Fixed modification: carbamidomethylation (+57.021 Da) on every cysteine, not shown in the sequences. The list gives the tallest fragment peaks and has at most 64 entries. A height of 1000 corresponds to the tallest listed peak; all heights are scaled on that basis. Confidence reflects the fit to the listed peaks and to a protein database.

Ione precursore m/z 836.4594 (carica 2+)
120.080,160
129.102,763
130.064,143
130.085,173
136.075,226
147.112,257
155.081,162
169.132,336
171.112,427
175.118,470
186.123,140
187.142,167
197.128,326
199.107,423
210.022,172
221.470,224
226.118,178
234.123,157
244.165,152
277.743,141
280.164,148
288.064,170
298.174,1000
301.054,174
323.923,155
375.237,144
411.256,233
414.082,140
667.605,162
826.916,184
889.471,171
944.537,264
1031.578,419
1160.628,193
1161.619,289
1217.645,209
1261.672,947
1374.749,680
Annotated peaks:
175.118 y1 +R
375.237 y3 +TV
944.537 y8
1031.578 y9 +S
1160.628 y10 +E
1261.672 y11 +T
1374.749 y12 +L
199.107 b2 +TP
298.174 b3 +V
411.256 b4 +L
280.164 b3-H2O
171.112 a2
169.132 internal PV-CO
197.128 internal PV
Plausible peptides:
- TPVLTESLNTLQTVR | 90%
Elemental formula: C72H126N20O25
Calculated mass: 1670.9203 Da
Explained intensity: 55%
Backbone bonds with an ion: 8 of 14
Source protein: RNA polymerase sigma factor (rpoD, A0A0K2G796)
Location: 127-141
Organism: Nitrospira moscoviensis
Order taken from the database: T1-P2, L8-Q12, T13-V14

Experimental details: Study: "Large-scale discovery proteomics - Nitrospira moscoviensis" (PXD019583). This one is from Nitrospira moscoviensis. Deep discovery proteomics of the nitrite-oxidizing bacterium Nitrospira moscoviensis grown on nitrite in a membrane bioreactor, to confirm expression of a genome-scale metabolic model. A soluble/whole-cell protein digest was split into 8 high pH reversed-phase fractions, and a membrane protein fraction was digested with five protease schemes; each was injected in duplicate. Sample details: run type: fraction series; strain: M-1; genome: NZ_CP011801.1; material: cells; medium: NOB mineral salts medium with nitrite; setting: membrane bioreactor, steady state; extract: soluble protein fraction, high pH reversed-phase fractionated; fraction: high pH fraction 6. The digestion used trypsin. Recorded on Q Exactive.